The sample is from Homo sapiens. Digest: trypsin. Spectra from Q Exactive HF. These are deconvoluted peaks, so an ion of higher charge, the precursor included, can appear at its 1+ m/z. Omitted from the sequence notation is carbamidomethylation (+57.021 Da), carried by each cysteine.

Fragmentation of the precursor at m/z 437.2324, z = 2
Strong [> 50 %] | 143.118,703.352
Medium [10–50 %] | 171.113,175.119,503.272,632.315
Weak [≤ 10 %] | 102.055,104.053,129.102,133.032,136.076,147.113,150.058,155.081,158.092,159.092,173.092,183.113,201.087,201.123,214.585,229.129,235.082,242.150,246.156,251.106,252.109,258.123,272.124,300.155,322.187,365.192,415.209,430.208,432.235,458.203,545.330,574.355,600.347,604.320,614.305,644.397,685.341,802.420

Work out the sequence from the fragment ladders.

The neutral mass calculated from the precursor m/z 437.2324 and charge 2+ is 872.450 Da.

y ladder from the C-terminus, baseline water + proton = 19.018:
y1 175.119: +156.101 = R
y3 432.235: +257.116 = a gap that may be A + W, or E + Q (this step gives no order)
y4 503.272: +71.037 = A
y5 632.315: +129.043 = E
y6 703.352: +71.037 = A
y7 802.420: +99.068 = V
Last y ion to MH+: 71.04 = A

The b ions, taken from the N-terminus, build up from a proton (1.007):
b2 171.113: +170.106 = a gap that may be A + V, or G + L/I (this step gives no order)
b3 242.150: +71.037 = A

The steps fix AVAEA(257.116 Da)R, where a mass stands for residues that they leave open.

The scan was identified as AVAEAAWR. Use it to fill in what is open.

- AW: calculated 257.116, observed 257.116
Total: 872.450 Da calculated, 872.450 Da from the precursor.

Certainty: 90%
Could also be: AVAEAWAR (5%)
Assigned peaks (best match):
m/z 175.119: y1 +R
m/z 432.235: y3 +AW
m/z 503.272: y4 +A
m/z 632.315: y5 +E
m/z 703.352: y6 +A
m/z 802.420: y7 +V
m/z 171.113: b2 +AV
m/z 242.150: b3 +A
m/z 158.092: y1-NH3
m/z 415.209: y3-NH3
m/z 614.305: y5-H2O
m/z 685.341: y6-H2O
m/z 143.118: a2
m/z 173.092: int. AE-CO
m/z 201.087: int. AE
m/z 258.123: int. AW
m/z 272.124: int. AEA
m/z 300.155: int. VAE
m/z 458.203: int. EAAW
m/z 102.055: immonium E
m/z 159.092: immonium W